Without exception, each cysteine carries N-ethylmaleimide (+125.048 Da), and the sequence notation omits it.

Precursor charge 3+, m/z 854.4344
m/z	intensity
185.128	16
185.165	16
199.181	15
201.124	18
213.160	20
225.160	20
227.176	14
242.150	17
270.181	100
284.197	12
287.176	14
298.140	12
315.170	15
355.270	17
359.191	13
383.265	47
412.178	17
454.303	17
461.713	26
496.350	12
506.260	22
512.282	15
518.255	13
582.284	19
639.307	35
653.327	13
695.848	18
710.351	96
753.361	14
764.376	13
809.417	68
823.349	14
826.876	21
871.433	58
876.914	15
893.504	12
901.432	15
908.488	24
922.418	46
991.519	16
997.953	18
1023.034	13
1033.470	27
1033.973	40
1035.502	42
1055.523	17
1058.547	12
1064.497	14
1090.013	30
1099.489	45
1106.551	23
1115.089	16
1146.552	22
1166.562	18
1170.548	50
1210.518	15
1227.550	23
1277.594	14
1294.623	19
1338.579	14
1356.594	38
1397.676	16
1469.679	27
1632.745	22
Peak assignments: y4 at 512.282; y7 +PFD at 871.433; y8 +C at 1099.489; y9 +Q at 1227.550; y10 +Q(deam) at 1356.594; y11 +L at 1469.679; y12 +Y at 1632.745; y15(2+) +FSQ at 997.953; y16(2+) +A at 1033.470; y17(2+) +I at 1090.013; y18(2+) +L at 1146.552; b3 +GLV at 270.181; b4 +L at 383.265; b5 +I at 496.350; y9-NH3 at 1210.518; y10-H2O at 1338.579; a4 at 355.270; y16(2+) M+1 at 1033.973
Top candidate: GLVLIAFSQYLQ(deam)QCPFDEHVK (confidence 98%)
PTMs: deamidation on Q12 | Matched intensity: 37% | Species: Bos taurus | Neutral mass: 2560.281 Da | Stretches of unproven order: G1-V3, F7-Q9, P15-D17, E18-K21

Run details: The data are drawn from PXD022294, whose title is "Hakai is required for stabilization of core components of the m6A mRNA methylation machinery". The sample under study is from Drosophila melanogaster. Sample details: strain: S2R+; material: cells; silac mix: Hakai knockdown (heavy) vs lacZ control knockdown (light), forward. Digestion: trypsin. Acquisition details: instrument Q Exactive Plus, fragmentation HCD.